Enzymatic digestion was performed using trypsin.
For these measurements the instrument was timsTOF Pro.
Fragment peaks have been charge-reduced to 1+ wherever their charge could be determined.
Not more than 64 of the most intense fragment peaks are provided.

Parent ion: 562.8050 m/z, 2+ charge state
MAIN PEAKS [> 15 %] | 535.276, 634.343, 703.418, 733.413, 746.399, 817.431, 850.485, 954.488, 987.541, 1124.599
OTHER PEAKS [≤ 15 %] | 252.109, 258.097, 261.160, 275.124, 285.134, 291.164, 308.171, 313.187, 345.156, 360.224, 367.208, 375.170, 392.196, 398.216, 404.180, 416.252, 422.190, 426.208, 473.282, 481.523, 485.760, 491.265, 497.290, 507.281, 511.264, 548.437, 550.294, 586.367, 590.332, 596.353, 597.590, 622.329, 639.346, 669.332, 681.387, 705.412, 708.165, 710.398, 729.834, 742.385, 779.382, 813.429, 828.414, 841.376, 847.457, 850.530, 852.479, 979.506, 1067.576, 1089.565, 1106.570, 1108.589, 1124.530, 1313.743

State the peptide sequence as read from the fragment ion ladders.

Neutral mass 1123.595 Da (precursor m/z 562.8050, 2+).

The y ladder begins at 19.018 (water plus a proton) and is read from the C-terminus:
y 392.196: +373.178 = a gap (residues unknown)
y 491.265: +99.069 = V
y 590.332: +99.067 = V
y 703.418: +113.086 = L/I
y 850.485: +147.067 = F
y 987.541: +137.056 = H
MH+ minus the last y ion: 137.06 = H

Series: b; read from: N-terminus; start: a proton (1.007):
b2 275.124: +274.117 = perhaps H + H
b3 422.190: +147.066 = F
b4 535.276: +113.086 = L/I
b5 634.343: +99.067 = V
b6 733.413: +99.070 = V
b7 847.457: +114.044 = N
Difference between MH+ less water and the last b ion: 259.14 = a gap that could be K + M

Combined: HHFLVVN<gap 259.14>. These steps give only the mass of each gap. L is written for L/I.

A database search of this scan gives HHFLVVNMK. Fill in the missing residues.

259.14 = MK (calculated 259.135)
Its calculated mass is 1123.596 Da, and the precursor gives 1123.595.

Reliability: confident
Assignments: 392.196 y3; 491.265 y4; 590.332 y5; 703.418 y6; 850.485 y7; 987.541 y8; 275.124 b2; 422.190 b3; 535.276 b4; 634.343 b5; 733.413 b6; 367.208 b6 2+; 847.457 b7; 375.170 y3-NH3; 485.760 y8-NH3 2+; 404.180 b3-H2O; 507.281 a4; 1124.599 precursor; 313.187 internal-VVN; 345.156 internal-VNM; 360.224 internal-FLV; 398.216 internal-HFL